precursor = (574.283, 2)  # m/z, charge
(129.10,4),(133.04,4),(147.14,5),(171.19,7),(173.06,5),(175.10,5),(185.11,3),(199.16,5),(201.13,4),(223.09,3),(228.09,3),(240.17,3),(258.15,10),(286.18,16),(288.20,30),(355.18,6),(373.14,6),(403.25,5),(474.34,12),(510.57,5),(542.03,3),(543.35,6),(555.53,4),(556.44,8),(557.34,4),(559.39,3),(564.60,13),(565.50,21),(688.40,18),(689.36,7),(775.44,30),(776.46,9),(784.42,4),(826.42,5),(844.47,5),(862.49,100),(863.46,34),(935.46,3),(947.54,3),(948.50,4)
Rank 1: DGISSDVADLR - high
Elemental formula: C46H78N14O20
From protein: Orotate phosphoribosyltransferase (Ccel_0620, B8I777)
Neutral mass: 1146.551 Da
Order not shown by the fragments: D1-G2, D6-V7
Annotated peaks:
175.10,y1
288.20,y2
403.25,y3
474.34,y4
688.40,y6
775.44,y7
862.49,y8
173.06,b2
286.18,b3
373.14,b4
844.47,y8-H2O
355.18,b4-H2O
258.15,a3
565.50,precursor-H2O++
689.36,y6 iso1
776.46,y7 iso1
863.46,y8 iso1

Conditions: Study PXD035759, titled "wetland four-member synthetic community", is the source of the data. Proteins were digested with trypsin. Fragmentation: HCD; instrument: LTQ Orbitrap Elite. The fragment scans are low resolution (about ±0.5 m/z).